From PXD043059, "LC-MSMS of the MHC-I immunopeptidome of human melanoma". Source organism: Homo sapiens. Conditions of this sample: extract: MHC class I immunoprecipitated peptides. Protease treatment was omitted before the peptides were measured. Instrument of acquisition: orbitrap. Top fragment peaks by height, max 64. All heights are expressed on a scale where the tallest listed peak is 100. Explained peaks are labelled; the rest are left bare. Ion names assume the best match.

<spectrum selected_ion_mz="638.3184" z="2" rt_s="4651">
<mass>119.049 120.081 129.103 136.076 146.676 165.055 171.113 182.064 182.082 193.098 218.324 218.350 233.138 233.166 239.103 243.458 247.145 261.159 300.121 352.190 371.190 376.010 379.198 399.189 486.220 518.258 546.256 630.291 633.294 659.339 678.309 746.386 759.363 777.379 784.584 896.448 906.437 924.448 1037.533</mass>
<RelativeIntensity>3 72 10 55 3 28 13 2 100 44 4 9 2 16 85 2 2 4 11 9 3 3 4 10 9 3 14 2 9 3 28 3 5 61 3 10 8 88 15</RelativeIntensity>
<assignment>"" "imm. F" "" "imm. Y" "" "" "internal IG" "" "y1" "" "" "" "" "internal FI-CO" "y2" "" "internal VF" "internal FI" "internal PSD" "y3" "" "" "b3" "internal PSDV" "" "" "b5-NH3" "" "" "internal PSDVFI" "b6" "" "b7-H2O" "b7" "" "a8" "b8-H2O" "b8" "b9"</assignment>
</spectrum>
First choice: KYSPSDVFIGY (0.99)
Modifications: none
Precursor error: +3.1 ppm
Backbone bonds with an ion: 6 of 10
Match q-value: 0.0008
Protein's organism: Homo sapiens
Order not shown by the fragments: K1-S3, P4-D6